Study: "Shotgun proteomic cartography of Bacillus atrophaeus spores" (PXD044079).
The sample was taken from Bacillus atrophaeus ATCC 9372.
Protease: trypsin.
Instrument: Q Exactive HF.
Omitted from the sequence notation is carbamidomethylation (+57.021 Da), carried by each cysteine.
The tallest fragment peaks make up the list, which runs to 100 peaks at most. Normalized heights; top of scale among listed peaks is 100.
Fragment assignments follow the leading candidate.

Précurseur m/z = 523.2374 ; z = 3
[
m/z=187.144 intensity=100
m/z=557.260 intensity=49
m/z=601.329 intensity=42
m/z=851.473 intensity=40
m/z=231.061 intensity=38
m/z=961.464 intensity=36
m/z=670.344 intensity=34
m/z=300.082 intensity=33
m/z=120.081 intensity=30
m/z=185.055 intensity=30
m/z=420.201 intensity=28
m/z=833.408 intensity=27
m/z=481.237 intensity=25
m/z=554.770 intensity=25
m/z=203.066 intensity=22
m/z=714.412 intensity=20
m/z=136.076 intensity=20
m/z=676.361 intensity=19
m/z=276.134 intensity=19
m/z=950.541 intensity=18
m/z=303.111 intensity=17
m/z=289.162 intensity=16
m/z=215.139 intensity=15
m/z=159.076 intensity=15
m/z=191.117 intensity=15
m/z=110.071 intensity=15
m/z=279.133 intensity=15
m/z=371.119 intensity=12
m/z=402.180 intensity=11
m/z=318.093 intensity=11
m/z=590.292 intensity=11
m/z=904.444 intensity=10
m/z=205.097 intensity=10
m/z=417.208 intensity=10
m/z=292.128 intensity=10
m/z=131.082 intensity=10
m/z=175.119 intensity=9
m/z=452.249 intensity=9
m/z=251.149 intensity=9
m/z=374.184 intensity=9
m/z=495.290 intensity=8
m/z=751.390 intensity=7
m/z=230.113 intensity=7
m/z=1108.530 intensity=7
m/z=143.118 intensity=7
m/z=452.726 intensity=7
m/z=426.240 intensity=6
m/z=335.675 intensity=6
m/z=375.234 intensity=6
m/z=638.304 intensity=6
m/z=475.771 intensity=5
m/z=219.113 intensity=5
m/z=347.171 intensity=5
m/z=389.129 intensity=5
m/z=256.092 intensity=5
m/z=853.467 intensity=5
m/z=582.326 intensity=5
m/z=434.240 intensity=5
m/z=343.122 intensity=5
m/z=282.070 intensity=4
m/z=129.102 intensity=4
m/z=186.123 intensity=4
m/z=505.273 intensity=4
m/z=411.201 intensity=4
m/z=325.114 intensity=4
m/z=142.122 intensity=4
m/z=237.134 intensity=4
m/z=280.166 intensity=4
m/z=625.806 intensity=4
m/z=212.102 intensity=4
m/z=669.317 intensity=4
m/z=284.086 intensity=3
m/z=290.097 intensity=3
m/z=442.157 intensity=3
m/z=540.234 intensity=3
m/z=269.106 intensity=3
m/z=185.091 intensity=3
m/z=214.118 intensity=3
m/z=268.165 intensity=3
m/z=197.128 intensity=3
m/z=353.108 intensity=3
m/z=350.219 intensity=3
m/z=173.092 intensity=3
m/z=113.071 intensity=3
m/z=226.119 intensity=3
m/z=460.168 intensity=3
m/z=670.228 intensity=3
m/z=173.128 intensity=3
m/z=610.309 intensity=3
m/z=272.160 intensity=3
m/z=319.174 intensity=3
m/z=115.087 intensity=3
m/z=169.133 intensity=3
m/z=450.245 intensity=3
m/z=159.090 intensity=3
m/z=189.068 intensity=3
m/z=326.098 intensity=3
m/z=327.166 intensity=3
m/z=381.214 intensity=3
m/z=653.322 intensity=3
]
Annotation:
| m/z | ion |
|---|---|
| 110.07 | immonium H |
| 120.08 | immonium F |
| 131.08 | int SA-CO |
| 136.08 | immonium Y |
| 159.08 | int SA |
| 175.12 | y1+ |
| 189.07 | int MG |
| 191.12 | int AF-CO |
| 203.07 | a2+ |
| 205.10 | int FG |
| 212.10 | int SAA-H2O |
| 219.11 | int AF |
| 230.11 | int SAA |
| 231.06 | b2+ |
| 251.15 | int LH |
| 269.11 | int HM |
| 276.13 | int AFG |
| 279.13 | y5++ |
| 289.16 | y3+ |
| 290.10 | a3+ |
| 292.13 | int GAY |
| 300.08 | b3-H2O+ |
| 318.09 | b3+ |
| 327.17 | y6-NH3++ |
| 335.68 | y6++ |
| 347.17 | int AAFG |
| 371.12 | b4-H2O+ |
| 389.13 | b4+ |
| 417.21 | y7++ |
| 420.20 | y4+ |
| 442.16 | b5-H2O+ |
| 452.73 | y8++ |
| 460.17 | b5+ |
| 481.24 | y9++ |
| 540.23 | y5-NH3+ |
| 554.77 | y10++ |
| 557.26 | y5+ |
| 590.29 | y11++ |
| 625.81 | y12++ |
| 653.32 | y6-NH3+ |
| 669.32 | y13++ |
| 670.34 | y6+ |
| 833.41 | y7+ |
| 904.44 | y8+ |
| 961.46 | y9+ |
| 1108.53 | y10+ |
Ranked matches: {"DDSAAFGAYLHMGGR": "99%"}
Mods: none; Precursor error: +1.2 ppm; Intensity explained: 56%; Bond coverage: 12 of 14; From protein: Elongation factor Ts (tsf, A0ABM5LWE4); Position in protein: 147-161; Protein's organism: Bacillus atrophaeus; Measured neutral mass: 1566.690 Da
Probably mixed in: TLGMNVVHLPELSR [z=3] - b2+ 215.14, b3+ 272.16, y3+ 375.23, y5+ 601.33, y6+ 714.41, y7+ 851.47, y8+ 950.54